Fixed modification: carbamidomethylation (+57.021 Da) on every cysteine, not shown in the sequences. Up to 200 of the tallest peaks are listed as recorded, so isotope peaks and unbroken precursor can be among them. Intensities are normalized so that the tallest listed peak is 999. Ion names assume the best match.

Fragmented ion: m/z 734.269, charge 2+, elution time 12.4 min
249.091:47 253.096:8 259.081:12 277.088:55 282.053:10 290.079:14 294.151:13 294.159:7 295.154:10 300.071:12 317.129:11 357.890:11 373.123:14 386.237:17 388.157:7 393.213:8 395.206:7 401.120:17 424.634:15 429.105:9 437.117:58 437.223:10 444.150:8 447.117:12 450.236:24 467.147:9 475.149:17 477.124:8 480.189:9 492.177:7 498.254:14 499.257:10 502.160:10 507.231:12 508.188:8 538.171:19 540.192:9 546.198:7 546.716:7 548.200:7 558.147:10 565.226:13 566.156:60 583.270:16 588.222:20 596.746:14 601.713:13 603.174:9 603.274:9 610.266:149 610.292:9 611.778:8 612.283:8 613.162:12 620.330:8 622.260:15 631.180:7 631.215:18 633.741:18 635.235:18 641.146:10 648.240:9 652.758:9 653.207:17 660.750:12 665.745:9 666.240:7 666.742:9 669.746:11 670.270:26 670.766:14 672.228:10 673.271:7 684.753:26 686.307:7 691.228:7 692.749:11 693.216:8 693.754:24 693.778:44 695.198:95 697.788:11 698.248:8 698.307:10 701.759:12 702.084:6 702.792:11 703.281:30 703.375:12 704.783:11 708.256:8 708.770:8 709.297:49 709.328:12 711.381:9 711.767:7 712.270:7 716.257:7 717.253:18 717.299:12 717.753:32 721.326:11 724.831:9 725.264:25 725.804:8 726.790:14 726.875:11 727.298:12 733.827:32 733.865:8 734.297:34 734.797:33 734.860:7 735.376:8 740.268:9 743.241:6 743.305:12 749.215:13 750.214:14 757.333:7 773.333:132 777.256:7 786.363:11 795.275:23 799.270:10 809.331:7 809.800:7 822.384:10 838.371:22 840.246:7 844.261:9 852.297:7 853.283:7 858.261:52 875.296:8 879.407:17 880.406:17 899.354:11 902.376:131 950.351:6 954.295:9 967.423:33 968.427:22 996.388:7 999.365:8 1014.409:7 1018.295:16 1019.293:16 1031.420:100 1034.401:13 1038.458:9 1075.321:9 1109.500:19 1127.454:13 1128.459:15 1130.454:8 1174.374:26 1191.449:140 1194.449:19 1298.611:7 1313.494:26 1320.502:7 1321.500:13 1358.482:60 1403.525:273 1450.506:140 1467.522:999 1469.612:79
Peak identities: y2+ at 294.151, y3+ at 393.213, y4+ at 450.236, y5+ at 610.266, y6+ at 773.333, y7+ at 902.376, y8+ at 1031.420, y9+ at 1191.449, y10+ at 1320.502, y10++ at 660.750, b2+ at 277.088, b3+ at 437.117, b4+ at 566.156, b5+ at 695.198, b6+ at 858.261, b7+ at 1018.295, b8+ at 1075.321, b9+ at 1174.374, y4-CH4SO+ at 386.237, y8-CH4SO+ at 967.423, y8-NH3+ at 1014.409, y9-CH4SO+ at 1127.454, b4-CH4SO+ at 502.160, b6-H2O+ at 840.246, b7-CH4SO+ at 954.295, a2+ at 249.091, prec-H2O++ at 725.264, prec+ at 1467.522, int CGV at 317.129, int YCGV at 480.189, y8-CH4SO+ M+1 at 968.427, b7+ M+1 at 1019.293, y9-CH4SO+ M+1 at 1128.459
Leading candidate: M(+15.99)ECEEYCGVM(+15.99)K
P(correct): 0.99
PTMs: oxidation on M1 and oxidation on M10
Formula: C57H90N14O23S4
Monoisotopic mass: 1466.5186 Da
Backbone bonds with an ion: 9 of 10
Order taken from the database: M10-K11

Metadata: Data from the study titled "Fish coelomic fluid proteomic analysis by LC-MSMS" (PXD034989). Conditions of this sample: organism: Oncorhynchus mykiss. Cleaved with trypsin. Run on timsTOF Pro.